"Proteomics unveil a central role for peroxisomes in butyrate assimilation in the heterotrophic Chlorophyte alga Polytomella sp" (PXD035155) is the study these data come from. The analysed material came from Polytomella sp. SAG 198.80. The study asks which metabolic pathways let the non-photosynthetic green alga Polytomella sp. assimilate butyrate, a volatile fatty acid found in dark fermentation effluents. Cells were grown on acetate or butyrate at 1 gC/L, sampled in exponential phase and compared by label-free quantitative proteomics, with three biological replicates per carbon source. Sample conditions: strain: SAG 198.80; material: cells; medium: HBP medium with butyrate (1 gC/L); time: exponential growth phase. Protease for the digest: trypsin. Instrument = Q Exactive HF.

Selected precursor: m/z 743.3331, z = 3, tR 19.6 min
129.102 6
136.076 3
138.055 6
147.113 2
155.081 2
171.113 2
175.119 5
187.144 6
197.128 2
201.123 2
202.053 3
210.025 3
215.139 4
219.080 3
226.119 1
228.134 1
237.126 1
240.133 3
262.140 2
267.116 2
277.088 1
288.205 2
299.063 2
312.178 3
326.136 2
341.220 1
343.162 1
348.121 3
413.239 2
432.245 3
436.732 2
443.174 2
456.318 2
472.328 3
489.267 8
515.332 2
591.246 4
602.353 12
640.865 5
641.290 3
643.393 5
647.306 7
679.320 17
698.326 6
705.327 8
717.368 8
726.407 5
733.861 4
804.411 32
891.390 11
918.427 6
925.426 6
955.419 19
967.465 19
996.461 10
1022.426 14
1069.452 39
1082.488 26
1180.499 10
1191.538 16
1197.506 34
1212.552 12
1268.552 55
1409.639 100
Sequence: AM[Oxidation]EVDEKPTEDYSDIGGLDK
Probability: 0.99
Competing matches: nothing close
Modified residues: oxidation on M2
Elemental formula: C93H146N22O39S
Theoretical neutral mass: 2226.9838 Da
Mass error: -2.8 ppm
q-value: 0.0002
Protein: AAA+ ATPase domain-containing protein (PPAR00522_LOCUS22098, A0A7S0VM72)
Order not shown by the fragments: A1-M2, V4-K7, P8-E10, G17-L18
Assignments: {"y1-H2O": 129.102, "immonium Y": 136.076, "y1": 147.113, "b2-CH4SO": 155.081, "internal IG": 171.113, "b2": 219.080, "internal IGG": 228.134, "y2": 262.140, "internal M[Oxidation]E": 277.088, "internal IGGL": 341.220, "internal DIGG": 343.162, "b3": 348.121, "y4": 432.245, "internal PTED": 443.174, "y5": 489.267, "y6": 602.353, "y13^2+": 705.327, "y7": 717.368, "y8": 804.411, "y9": 967.465, "y18-H2O^2+": 996.461, "y10": 1082.488, "y13": 1409.639}